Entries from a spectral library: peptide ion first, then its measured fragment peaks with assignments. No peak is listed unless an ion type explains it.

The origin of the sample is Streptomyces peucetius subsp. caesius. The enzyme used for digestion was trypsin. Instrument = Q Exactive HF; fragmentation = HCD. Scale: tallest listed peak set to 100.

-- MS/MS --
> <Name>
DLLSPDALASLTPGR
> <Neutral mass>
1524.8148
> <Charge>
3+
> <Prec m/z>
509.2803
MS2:
155.082   9 PG internal
175.119   25 y_1
201.123   100 a_2
213.087   22 PD internal
229.119   34 b_2
284.124   30 PDA internal
300.121   10 SPD internal
312.166   14 y_3-NH3
329.193   25 y_3
342.199   8 b_3
369.212   6 LTPG internal
371.157   8 SPDA internal
430.241   33 y_4
543.324   11 y_5
630.355   41 y_6
683.375   13 y_7-H2O
701.394   51 y_7
885.519   8 y_9
Certainty: secure

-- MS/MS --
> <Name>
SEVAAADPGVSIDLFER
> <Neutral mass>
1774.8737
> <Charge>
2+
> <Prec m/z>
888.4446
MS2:
175.120   18 y_1
189.087   6 a_2
214.119   3 AAA internal
217.082   31 b_2
242.150   6 VAA internal
254.150   5 PGV internal
258.109   4 AAD internal
270.109   3 DPG internal
298.140   4 b_3-H2O
304.164   4 y_2
316.150   26 b_3
329.146   6 AAAD internal
341.185   3 PGVS internal
369.177   7 b_4-H2O
387.187   10 b_4
440.217   8 b_5-H2O
451.227   4 y_3
458.225   7 b_5
511.250   4 b_6-H2O
529.265   4 b_6
564.316   14 y_4
566.803   4 y_10^2
679.336   4 y_5
879.457   13 y_7
1035.539   6 y_9
1132.600   100 y_10
1247.632   17 y_11
1318.664   13 y_12
1389.709   7 y_13
Certainty: secure

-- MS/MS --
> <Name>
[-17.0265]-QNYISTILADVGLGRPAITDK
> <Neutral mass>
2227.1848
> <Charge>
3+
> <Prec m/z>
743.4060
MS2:
157.135   8 LA-CO internal
169.097   7 PA internal
171.112   7 GL internal
173.129   21 IS-CO internal
185.129   7 LA internal
187.144   20 TI-CO internal
189.087   7 ST internal
199.181   12 IL-CO internal
201.123   9 IS internal
215.140   14 TI internal
226.083   8 b_2
227.175   11 IL internal
262.140   18 y_2
284.161   43 IST-H2O internal
298.212   5 ILA internal
300.154   23 LAD internal
302.171   22 IST internal
328.223   9 TIL internal
361.151   65 a_3
363.190   24 y_3
389.145   100 b_3
399.223   8 LADV internal
415.255   13 ISTI internal
474.235   35 a_4
502.230   50 b_4
514.299   15 y_10^2
563.835   23 y_11^2
572.235   5 b_5-NH3
589.257   7 b_5
621.341   15 y_12^2
644.361   20 y_6
656.865   28 y_13^2
713.407   44 y_14^2
769.955   7 y_15^2
820.469   10 y_16^2
857.480   25 y_8
863.991   39 y_17^2
970.566   9 y_9
1010.573   8 y_10-NH3
1027.598   62 y_10
1126.657   25 y_11
1241.699   29 y_12
1312.724   33 y_13
1425.800   14 y_14
1426.807   18 y_14 iso1
Certainty: secure

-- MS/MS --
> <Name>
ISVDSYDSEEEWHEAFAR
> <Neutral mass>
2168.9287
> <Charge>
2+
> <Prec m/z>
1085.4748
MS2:
159.113   19 SV-CO internal
173.129   27 a_2
175.071   10 DS-CO internal
175.119   43 y_1
183.113   15 b_2-H2O
187.108   34 SV internal
201.124   42 b_2
203.067   13 DS internal
246.156   27 y_2
282.182   32 b_3-H2O
284.125   16 SVD-H2O internal
302.136   23 SVD internal
348.119   15 DSY-H2O internal
366.131   14 DSY internal
389.168   12 SVDS internal
393.225   41 y_3
415.216   15 b_4
464.263   78 y_4
481.155   17 DSYD internal
484.233   11 b_5-H2O
593.305   64 y_5
730.364   100 y_6
878.362   17 y_14^2
916.443   77 y_7
935.868   13 y_15^2
1045.487   47 y_8
1076.973   11 parent-NH3^2
1174.535   55 y_9
1303.568   35 y_10
1390.596   88 y_11
1505.627   90 y_12
1755.712   29 y_14
1852.714   13 y_15-H2O
Certainty: secure

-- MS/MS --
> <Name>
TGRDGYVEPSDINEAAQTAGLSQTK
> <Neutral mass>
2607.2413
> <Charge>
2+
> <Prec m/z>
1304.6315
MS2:
212.104   4 QT-H2O internal
216.098   5 SQ internal
230.115   5 QT internal
230.150   5 y_2-H2O
248.161   17 y_2
315.178   7 b_3
317.146   6 SQT internal
358.210   14 y_3-H2O
359.193   11 y_3-NH3
376.220   11 y_3
430.205   35 b_4
445.242   5 y_4-H2O
446.231   3 y_4-NH3
463.252   51 y_4
576.337   11 y_5
615.351   3 y_6-H2O
622.294   4 a_6
633.359   50 y_6
650.291   9 b_6
704.395   27 y_7
721.367   11 a_7
749.359   28 b_7
805.444   31 y_8
860.382   3 b_8-H2O
861.369   3 b_8-NH3
878.401   100 b_8
915.486   4 y_9-H2O
916.476   10 y_9-NH3
933.503   11 y_9
975.444   3 b_9
1004.545   17 y_10
1062.479   6 b_10
1075.578   21 y_11
1177.513   67 b_11
1204.608   6 y_12
1290.602   14 b_12
1295.626   22 parent-H2O^2
1318.665   11 y_13
1404.651   11 b_13
1431.750   28 y_14
1505.683   6 a_14
1533.680   21 b_14
1604.723   18 b_15
1647.764   7 a_16
1675.758   22 b_16
1712.837   5 y_17-H2O
1730.859   42 y_17
1775.820   4 a_17
1776.822   5 a_17 iso1
1803.833   25 b_17
1859.894   12 y_18
1886.872   5 b_18-H2O
1887.850   4 b_18-NH3
1904.847   12 b_18
1957.877   4 b_19-H2O
1958.883   7 b_19-NH3
1975.898   21 b_19
2118.012   11 a_21
2128.997   3 b_21-NH3
2146.008   25 b_21
2179.052   13 y_21
2233.016   6 b_22
2361.084   5 b_23
Certainty: secure